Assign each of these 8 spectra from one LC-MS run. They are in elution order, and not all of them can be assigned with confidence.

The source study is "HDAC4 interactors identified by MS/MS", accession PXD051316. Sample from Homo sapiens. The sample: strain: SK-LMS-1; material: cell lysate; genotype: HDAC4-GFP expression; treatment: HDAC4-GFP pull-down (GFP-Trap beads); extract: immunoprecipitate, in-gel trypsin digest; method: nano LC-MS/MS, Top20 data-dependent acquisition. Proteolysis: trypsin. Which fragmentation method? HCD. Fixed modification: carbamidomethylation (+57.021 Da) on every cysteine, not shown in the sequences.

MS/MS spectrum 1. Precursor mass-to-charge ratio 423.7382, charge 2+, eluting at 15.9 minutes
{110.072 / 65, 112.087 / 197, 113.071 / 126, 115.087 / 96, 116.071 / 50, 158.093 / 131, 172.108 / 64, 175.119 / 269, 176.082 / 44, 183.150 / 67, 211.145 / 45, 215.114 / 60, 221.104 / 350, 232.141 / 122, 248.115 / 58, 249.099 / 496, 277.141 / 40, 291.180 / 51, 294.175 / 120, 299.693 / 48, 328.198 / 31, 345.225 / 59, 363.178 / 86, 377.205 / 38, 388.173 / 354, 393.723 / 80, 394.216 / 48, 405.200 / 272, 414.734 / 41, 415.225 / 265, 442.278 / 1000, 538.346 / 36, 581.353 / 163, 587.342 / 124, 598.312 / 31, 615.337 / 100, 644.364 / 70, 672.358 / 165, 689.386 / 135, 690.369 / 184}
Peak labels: 110.072 H immonium; 112.087 R-NH3 immonium; 158.093 y(1)-NH3; 175.119 y(1); 183.150 int(PL-CO); 211.145 int(PL); 215.114 y(2)-NH3; 221.104 a(2); 232.141 y(2); 249.099 b(2); 291.180 y(5)-NH3²⁺; 299.693 y(5)²⁺; 328.198 y(3)-NH3; 345.225 y(3); 377.205 a(3); 388.173 b(3)-NH3; 405.200 b(3); 414.734 p-H2O²⁺; 415.225 p-NH3²⁺; 442.278 y(4); 581.353 y(5)-NH3; 587.342 a(5); 598.312 b(5)-NH3; 615.337 b(5); 644.364 a(6); 672.358 b(6)
Interpretation: [Gln->pyro-Glu]-QHRPLGR, probability 99%
Molecular formula: C36H59N15O9
Mass error: -0.2 ppm
Share of listed intensity explained: 80%
Order taken from the database: Q1-H2

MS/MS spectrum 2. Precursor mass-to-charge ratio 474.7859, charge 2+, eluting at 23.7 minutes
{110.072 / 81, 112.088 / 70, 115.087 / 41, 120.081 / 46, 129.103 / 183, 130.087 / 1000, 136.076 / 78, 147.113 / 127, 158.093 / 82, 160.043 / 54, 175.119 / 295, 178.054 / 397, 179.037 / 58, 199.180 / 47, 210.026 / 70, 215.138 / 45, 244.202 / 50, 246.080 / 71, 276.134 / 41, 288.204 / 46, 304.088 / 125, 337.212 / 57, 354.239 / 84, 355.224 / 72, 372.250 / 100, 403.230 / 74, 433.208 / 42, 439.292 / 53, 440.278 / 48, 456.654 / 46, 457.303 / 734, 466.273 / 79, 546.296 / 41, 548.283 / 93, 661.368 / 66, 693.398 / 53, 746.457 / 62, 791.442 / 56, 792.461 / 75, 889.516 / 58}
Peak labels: 112.088 R-NH3 immonium; 136.076 Y immonium; 158.093 y(1)-NH3; 175.119 y(1); 288.204 y(2); 466.273 p-NH3²⁺; 548.283 b(4); 661.368 b(5); 693.398 y(5); 792.461 y(6)
Interpretation: RVYEILR, probability 80%

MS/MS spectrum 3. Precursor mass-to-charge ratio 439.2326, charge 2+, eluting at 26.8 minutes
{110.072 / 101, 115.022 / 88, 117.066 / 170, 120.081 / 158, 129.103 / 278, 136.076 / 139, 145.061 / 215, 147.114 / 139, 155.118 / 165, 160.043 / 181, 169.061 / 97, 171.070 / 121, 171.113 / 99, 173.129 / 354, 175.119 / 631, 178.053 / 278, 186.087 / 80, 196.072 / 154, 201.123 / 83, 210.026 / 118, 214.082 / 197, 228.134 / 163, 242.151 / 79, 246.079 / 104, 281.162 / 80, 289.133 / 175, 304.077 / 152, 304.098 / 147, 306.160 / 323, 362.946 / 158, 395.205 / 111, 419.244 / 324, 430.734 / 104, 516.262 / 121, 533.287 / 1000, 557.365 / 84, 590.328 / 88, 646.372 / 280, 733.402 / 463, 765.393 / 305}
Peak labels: 117.066 a(2); 145.061 b(2); 173.129 int(SL-CO); 175.119 y(1); 201.123 int(SL); 214.082 b(3)-H2O; 228.134 int(LN); 289.133 y(2)-NH3; 306.160 y(2); 419.244 y(3); 516.262 y(4)-NH3; 533.287 y(4); 646.372 y(5); 733.402 y(6)
Interpretation: GSSLNIMR, probability 95%
Molecular formula: C35H64N12O12S
Mass error: +2.2 ppm
Share of listed intensity explained: 55%
Order taken from the database: G1-S2

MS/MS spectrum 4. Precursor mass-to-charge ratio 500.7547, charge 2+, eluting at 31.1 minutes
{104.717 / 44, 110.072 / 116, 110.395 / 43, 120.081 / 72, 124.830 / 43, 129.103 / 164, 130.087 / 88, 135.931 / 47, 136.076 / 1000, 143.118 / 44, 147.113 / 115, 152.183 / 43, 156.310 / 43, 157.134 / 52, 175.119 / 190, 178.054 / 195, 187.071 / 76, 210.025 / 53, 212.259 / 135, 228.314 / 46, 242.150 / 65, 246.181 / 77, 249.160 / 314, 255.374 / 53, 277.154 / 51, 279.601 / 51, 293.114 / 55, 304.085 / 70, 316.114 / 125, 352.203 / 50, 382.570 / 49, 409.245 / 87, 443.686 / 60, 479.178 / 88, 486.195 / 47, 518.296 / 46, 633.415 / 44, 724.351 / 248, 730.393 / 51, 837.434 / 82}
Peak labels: 129.103 y(1)-H2O; 130.087 y(1)-NH3; 136.076 Y immonium; 147.113 y(1); 187.071 int(GE); 246.181 y(2); 249.160 a(2); 277.154 b(2); 293.114 int(EY); 316.114 int(GEE); 409.245 y(3); 479.178 int(GEEY); 724.351 y(6); 837.434 y(7)
Interpretation: YLGEEYVK, probability 85%
Molecular formula: C47H69N9O15
Mass error: +3.5 ppm
Share of listed intensity explained: 59%
Order taken from the database: G3-E5

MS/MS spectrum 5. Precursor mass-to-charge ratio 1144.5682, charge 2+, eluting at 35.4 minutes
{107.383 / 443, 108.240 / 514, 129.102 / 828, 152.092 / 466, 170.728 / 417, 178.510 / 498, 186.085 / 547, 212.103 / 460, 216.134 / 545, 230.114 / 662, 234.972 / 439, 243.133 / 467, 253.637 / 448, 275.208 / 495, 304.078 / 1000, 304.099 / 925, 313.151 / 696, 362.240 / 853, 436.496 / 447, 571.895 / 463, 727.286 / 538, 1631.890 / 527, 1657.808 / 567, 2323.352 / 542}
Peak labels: nothing assigned
Interpretation: none found

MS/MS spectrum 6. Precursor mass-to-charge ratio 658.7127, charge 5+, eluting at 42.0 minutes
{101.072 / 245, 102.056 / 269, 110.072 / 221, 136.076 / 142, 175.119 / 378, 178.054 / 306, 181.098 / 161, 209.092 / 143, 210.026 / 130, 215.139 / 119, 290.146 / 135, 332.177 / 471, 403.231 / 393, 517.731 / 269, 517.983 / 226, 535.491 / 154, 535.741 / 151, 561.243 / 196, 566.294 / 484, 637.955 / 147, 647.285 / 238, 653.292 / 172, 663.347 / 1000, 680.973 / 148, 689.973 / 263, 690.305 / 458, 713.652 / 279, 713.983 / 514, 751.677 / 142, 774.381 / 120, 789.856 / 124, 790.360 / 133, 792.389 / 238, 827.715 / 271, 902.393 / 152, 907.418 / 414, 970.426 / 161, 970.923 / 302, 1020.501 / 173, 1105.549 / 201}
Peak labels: 101.072 a(1); 102.056 E immonium; 110.072 H immonium; 136.076 Y immonium; 175.119 y(1); 209.092 b(2)-NH3; 290.146 y(2); 332.177 y(5)²⁺; 403.231 y(3); 561.243 b(5)-H2O; 566.294 y(4); 653.292 b(16)³⁺; 663.347 y(5); 774.381 y(6)-H2O; 792.389 y(6); 902.393 b(15)-NH3²⁺; 907.418 y(7); 970.426 b(16)-H2O²⁺; 970.923 b(16)-NH3²⁺; 1020.501 y(8)
Interpretation: QPESHPEETEEELREHQALLDEPYLDR, probability 90%
Molecular formula: C140H213N39O53
Mass error: +3.0 ppm
Share of listed intensity explained: 57%
Order taken from the database: Q1-H16, Q17-L19

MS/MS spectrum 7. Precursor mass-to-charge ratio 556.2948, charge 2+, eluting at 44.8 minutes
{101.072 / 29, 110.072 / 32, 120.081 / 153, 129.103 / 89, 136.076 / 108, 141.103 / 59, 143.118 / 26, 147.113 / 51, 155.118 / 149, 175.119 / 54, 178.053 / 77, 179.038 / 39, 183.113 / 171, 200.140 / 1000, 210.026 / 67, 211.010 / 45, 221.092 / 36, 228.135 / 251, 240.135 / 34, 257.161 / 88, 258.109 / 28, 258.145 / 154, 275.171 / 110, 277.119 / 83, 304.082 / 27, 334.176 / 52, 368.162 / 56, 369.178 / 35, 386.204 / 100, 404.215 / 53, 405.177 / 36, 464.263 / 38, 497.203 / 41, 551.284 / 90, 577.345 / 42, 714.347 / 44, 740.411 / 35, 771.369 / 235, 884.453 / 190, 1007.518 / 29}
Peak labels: 101.072 Q immonium; 120.081 F immonium; 129.103 y(1)-H2O; 136.076 Y immonium; 147.113 y(1); 200.140 a(2); 221.092 int(GY); 228.135 b(2); 257.161 y(2)-H2O; 258.109 int(EQ); 258.145 y(2)-NH3; 275.171 y(2); 277.119 int(FE); 334.176 int(IGY); 368.162 int(GYF); 386.204 y(3)-H2O; 404.215 y(3); 405.177 int(FEQ); 497.203 int(GYFE); 551.284 y(4); 714.347 y(5); 771.369 y(6); 884.453 y(7)
Interpretation: NIIGYFEQK, probability 99%
Molecular formula: C52H78N12O15
Mass error: +3.7 ppm
Share of listed intensity explained: 76%
Order taken from the database: N1-I2

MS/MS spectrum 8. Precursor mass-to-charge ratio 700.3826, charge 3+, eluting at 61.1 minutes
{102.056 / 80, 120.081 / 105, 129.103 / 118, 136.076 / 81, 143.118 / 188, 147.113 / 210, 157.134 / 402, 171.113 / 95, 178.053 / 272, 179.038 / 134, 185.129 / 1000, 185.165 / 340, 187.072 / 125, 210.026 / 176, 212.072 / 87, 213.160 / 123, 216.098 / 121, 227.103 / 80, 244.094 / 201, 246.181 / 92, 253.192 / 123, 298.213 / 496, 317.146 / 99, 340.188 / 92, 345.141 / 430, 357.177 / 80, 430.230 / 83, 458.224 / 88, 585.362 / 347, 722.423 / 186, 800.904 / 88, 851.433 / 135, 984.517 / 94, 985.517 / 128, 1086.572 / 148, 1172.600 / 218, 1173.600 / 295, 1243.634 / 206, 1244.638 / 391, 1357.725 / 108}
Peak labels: nothing assigned
Interpretation: unidentified